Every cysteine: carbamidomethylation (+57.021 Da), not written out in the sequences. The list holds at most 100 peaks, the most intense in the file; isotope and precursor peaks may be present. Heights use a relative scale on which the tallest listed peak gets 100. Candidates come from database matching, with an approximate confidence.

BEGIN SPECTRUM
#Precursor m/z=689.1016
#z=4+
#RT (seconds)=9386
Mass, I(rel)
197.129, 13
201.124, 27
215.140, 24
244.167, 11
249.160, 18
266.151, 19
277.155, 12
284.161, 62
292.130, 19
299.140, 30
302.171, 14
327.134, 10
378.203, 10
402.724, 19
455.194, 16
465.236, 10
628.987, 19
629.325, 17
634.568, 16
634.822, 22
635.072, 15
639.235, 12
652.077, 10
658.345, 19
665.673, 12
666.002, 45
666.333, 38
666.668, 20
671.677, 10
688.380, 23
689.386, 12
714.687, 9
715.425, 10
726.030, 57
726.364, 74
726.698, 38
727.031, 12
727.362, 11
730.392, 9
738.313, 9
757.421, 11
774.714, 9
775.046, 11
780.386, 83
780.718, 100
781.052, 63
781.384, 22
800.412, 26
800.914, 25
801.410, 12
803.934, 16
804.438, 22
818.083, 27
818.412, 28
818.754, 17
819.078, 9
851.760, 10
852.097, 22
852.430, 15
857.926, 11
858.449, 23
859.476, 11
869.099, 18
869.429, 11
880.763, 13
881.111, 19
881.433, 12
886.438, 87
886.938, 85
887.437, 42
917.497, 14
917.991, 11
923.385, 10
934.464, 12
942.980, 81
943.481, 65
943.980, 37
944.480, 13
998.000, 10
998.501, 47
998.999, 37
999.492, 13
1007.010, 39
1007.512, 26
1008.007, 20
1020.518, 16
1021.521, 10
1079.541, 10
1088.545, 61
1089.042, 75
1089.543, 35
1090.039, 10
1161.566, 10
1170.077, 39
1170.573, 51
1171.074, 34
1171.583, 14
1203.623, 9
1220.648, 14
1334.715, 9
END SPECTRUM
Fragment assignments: 804.438 (y6+), 402.724 (y6++), 1020.518 (y8+ +SE), 1220.648 (y10+ +SL), 800.412 (y13++ +HEL), 857.926 (y14++ +D), 886.438 (y15++ +G), 942.980 (y16++ +L), 628.987 (y16+++), 1007.010 (y17++ +Q), 671.677 (y17+++), 1088.545 (y18++ +Y), 726.030 (y18+++), 1170.077 (y19++ +Y), 780.386 (y19+++), 818.083 (y20+++ +L), 851.760 (y21+++ +T), 880.763 (y22+++ +S), 201.124 (b2+ +IS), 302.171 (b3+ +T), 934.464 (y16-NH3++), 998.000 (y17-H2O++), 998.501 (y17-NH3++), 1079.541 (y18-H2O++), 1161.566 (y19-NH3++), 284.161 (b3-H2O+), 858.449 (b15-H2O++), 197.129 (internal TL-H2O), 215.140 (internal TL), 249.160 (internal LY-CO), 277.155 (internal LY), 292.130 (internal YQ), 299.140 (internal YY-CO), 327.134 (internal YY), 378.203 (internal TLY), 455.194 (internal YYQ), 465.236 (internal STLY), 629.325 (y16+++ 13C), 726.364 (y18+++ 13C), 726.698 (y18+++ 13C2), 727.031 (y18+++ 13C3), 780.718 (y19+++ 13C), 781.052 (y19+++ 13C2), 781.384 (y19+++ 13C3), 800.914 (y13++ 13C), 801.410 (y13++ 13C2), 818.412 (y20+++ 13C), 818.754 (y20+++ 13C2), 852.097 (y21+++ 13C), 852.430 (y21+++ 13C2), 886.938 (y15++ 13C), 887.437 (y15++ 13C2), 943.481 (y16++ 13C), 943.980 (y16++ 13C2), 944.480 (y16++ 13C3), 998.999 (y17-NH3++ 13C), 999.492 (y17-NH3++ 13C2), 1007.512 (y17++ 13C), 1008.007 (y17++ 13C2), 1021.521 (y8+ 13C), 1089.042 (y18++ 13C), 1089.543 (y18++ 13C2), 1090.039 (y18++ 13C3), 1170.573 (y19++ 13C), 1171.074 (y19++ 13C2), 1171.583 (y19++ 13C3)
Peptide call: ISTLYYQLGDHELSLSEVRECLK - 99%
Modified residues: only the fixed ones; Monoisotopic mass: 2752.3742 Da; Share of listed intensity explained: 80%; Protein's organism: Mus musculus; Order taken from the database: H11-L13, S14-L15, S16-E17, V18-K23

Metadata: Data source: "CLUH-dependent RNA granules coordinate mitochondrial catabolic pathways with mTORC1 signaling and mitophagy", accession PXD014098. The sample derives from Mus musculus. Sample conditions: material: primary hepatocytes; genotype: liver-specific Cluh knockout. The sample was digested using trypsin. The instrument in this experiment was Q Exactive; ions were fragmented by HCD.